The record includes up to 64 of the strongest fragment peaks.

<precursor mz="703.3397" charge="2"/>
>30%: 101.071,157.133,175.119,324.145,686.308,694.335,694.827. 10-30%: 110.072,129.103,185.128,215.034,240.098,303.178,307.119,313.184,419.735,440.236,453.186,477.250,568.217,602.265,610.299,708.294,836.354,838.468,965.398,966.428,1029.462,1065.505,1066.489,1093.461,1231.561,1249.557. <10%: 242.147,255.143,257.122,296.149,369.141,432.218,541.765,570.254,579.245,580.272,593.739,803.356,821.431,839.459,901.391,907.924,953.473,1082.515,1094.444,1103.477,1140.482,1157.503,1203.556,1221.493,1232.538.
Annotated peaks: {"y1+ +R": 175.12, "y2+ +Q": 303.18, "y3+ +H": 440.24, "y6+ +ELR": 838.47, "y6++": 419.74, "y7++ +D": 477.25, "y8+ +E": 1082.52, "y8++": 541.77, "y9++ +H": 610.30, "b2+ +WH": 324.15, "b3+ +E": 453.19, "b4+ +D": 568.22, "b7+ +ELR": 966.43, "b9+ +HQ": 1231.56, "y6-NH3+": 821.43, "y8-NH3+": 1065.51, "a2+": 296.15, "a9+": 1203.56, "p-H2O++": 694.34, "p-NH3++": 694.83, "imm(Q)": 101.07, "imm(H)": 110.07}
Match: WHEDELRHQR
P(correct): 0.99
Chemical formula: C60H88N22O18 | Error: +0.1 ppm | Share of listed intensity explained: 58% | Backbone bonds with an ion: 7 of 9 | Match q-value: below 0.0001 | Organism: Mus musculus | Measured neutral mass: 1404.665 Da | Order not fixed by the main ion series: E5-R7

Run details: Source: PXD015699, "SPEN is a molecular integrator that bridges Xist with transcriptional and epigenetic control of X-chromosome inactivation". Sample: Mus musculus. Experimental condition: material: nuclear extract; extract: GFP-trap immunoprecipitate. The digesting enzyme was trypsin. Run on Q Exactive HF-X, fragmented with HCD.